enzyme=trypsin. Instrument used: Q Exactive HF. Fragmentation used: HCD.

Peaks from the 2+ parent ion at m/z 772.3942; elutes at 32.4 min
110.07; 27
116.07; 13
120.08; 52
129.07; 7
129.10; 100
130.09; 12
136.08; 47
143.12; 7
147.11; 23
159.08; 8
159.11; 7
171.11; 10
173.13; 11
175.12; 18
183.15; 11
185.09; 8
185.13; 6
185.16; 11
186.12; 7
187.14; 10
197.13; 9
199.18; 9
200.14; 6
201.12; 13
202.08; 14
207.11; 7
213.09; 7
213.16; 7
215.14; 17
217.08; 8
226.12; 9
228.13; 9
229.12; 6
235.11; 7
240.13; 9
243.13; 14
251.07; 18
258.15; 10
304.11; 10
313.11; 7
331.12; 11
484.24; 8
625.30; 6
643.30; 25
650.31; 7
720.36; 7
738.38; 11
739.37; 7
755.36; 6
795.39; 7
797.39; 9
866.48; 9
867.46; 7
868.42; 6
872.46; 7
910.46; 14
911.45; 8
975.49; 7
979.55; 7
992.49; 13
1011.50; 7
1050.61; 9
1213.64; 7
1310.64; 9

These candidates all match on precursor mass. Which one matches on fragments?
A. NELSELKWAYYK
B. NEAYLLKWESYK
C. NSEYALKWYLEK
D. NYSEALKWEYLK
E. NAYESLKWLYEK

C
b and y ions matched in the spectrum: 1 for A, 1 for B, 8 for C, 6 for D and 5 for E.

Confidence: 99%
Interpreted peaks: [(129.10, "y1-H2O"), (136.08, "Y immonium"), (147.11, "y1"), (202.08, "b2"), (992.49, "b8"), (130.09, "y1-NH3"), (738.38, "y5"), (331.12, "b3"), (258.15, "y2-H2O"), (1050.61, "y8"), (866.48, "y6"), (979.55, "y7"), (313.11, "b3-H2O")]